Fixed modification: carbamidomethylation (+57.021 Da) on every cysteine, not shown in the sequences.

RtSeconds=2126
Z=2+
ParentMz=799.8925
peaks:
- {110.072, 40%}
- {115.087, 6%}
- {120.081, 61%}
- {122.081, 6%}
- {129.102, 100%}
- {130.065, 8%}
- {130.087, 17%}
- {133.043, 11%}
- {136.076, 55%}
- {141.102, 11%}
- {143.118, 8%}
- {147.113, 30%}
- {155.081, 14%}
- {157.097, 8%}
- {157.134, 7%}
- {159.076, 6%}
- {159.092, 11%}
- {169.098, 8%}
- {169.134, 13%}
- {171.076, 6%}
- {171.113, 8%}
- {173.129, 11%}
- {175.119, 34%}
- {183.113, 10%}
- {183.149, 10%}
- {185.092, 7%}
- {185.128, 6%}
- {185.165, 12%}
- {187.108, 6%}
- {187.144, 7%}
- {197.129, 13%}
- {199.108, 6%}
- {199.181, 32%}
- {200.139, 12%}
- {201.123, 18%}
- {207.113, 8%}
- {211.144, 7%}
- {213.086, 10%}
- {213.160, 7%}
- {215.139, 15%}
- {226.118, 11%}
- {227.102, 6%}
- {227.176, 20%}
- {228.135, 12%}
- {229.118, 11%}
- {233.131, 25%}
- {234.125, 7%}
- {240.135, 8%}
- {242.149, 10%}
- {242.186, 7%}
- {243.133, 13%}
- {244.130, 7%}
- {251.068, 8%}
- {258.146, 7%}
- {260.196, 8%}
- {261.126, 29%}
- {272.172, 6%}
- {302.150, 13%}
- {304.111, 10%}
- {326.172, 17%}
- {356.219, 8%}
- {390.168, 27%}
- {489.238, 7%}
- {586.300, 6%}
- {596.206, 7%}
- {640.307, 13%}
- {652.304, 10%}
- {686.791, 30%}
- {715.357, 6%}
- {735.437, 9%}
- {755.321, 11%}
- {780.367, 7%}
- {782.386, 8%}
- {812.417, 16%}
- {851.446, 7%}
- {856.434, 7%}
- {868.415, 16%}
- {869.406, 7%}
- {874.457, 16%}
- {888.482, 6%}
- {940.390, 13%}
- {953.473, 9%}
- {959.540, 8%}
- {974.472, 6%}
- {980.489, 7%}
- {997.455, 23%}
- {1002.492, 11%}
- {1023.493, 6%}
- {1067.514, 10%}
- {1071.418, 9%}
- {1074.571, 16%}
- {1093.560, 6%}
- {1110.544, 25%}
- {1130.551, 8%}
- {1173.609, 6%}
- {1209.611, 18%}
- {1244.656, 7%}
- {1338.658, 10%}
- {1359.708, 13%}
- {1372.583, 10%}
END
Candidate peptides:
* M(+15.99)LEVLELDTNSYR (99%)
Modifications: oxidation on M1 | Calculated monoisotopic mass: 1597.7658 Da | Precursor error: +2.9 ppm | Share of listed intensity explained: 25% | Bonds covered: 8 of 12 | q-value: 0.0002 | Measured neutral mass: 1597.770 Da
Assignments: 175.119 -> y1, 640.307 -> y5, 755.321 -> y6, 868.415 -> y7, 997.455 -> y8, 1110.544 -> y9, 1209.611 -> y10, 1338.658 -> y11, 261.126 -> b2, 390.168 -> b3, 489.238 -> b4, 197.129 -> b2-64, 326.172 -> b3-64, 233.131 -> a2, 356.219 -> internal LEL, 136.076 -> imm Y
Further peaks fit a co-eluting peptide: IIPGFMCQGGDFTR, 2+, precursor 799.87. Ions: 227.176 -> b2, 652.304 -> y6, 780.367 -> y7, 940.390 -> y8, 1372.583 -> y12

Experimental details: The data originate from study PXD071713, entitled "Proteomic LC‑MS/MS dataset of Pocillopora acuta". This one is from Pocillopora acuta. Proteolysis was carried out with trypsin. Spectra from Q Exactive HF, fragmentation method HCD.